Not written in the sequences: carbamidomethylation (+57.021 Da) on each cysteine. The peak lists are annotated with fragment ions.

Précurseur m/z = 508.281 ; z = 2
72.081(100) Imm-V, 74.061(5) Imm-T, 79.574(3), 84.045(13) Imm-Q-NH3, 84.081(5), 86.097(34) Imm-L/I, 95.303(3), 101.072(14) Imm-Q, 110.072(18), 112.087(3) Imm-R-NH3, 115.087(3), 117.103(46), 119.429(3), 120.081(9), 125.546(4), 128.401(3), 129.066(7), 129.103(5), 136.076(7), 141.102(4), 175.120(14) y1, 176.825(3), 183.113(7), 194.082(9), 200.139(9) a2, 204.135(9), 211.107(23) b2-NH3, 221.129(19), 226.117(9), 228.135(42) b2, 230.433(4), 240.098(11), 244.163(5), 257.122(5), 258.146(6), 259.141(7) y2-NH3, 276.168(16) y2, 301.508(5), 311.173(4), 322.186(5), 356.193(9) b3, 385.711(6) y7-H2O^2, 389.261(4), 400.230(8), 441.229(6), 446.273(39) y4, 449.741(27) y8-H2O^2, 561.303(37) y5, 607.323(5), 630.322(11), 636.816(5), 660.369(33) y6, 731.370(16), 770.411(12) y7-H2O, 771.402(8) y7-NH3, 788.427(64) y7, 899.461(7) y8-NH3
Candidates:
1) VQQVDGITR: 99%
Elemental formula: C42H74N14O15
Monoisotopic mass: 1014.5458 Da
Explained intensity: 65%
Bond coverage: 6 of 8
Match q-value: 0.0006
Protein's organism: Streptomyces peucetius
Residues whose order the peaks leave open: V1-Q2, G6-I7

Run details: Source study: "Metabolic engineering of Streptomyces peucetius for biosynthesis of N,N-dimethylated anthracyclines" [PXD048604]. Material from Streptomyces peucetius subsp. caesius was analysed. Digested with trypsin. Run on Q Exactive HF, fragmented with HCD.